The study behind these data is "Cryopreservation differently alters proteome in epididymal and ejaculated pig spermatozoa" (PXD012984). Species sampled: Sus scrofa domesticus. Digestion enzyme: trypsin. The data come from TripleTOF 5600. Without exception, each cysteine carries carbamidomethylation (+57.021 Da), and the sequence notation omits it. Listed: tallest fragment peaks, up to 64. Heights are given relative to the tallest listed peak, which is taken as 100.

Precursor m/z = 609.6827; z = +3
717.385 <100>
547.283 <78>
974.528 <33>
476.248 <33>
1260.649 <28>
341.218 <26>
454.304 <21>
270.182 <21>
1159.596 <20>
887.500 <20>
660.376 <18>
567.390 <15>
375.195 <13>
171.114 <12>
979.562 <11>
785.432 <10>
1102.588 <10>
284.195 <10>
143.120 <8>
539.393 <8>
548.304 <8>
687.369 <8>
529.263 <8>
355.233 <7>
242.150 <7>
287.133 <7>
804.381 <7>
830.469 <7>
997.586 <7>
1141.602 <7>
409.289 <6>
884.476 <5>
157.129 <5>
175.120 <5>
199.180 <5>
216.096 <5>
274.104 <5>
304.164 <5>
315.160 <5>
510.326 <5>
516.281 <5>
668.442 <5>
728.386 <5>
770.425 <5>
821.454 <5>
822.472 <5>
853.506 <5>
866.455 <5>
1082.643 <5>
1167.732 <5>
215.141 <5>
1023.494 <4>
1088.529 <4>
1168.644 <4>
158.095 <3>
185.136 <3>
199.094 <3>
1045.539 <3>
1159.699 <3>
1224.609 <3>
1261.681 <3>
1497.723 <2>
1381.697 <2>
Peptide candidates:
#1 GLVAIITGGASGLGLATAER: 99%
Modified residues: none
Calculated monoisotopic mass: 1826.0262 Da
Intensity explained: 79%
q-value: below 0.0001
From protein: 3-hydroxyacyl-CoA dehydrogenase type-2 (HSD17B10, A0A8D1WB63)
Fragment annotation: 717.385 (y7), 547.283 (y5), 974.528 (y10), 476.248 (y4), 1260.649 (y14), 341.218 (b4), 454.304 (b5), 270.182 (b3), 1159.596 (y13), 887.500 (y9), 660.376 (y6), 567.390 (b6), 375.195 (y3), 171.114 (b2), 979.562 (b12-18), 1102.588 (y12), 143.120 (a2), 539.393 (a6), 687.369 (y15^2), 529.263 (y5-18), 355.233 (int LGLA), 242.150 (int GLA), 287.133 (y2-17), 830.469 (y8), 997.586 (b12), 1141.602 (y13-18), 175.120 (y1), 304.164 (y2), 668.442 (b7), 770.425 (y17-18^2), 853.506 (b10), 215.141 (int IT), 158.095 (y1-17)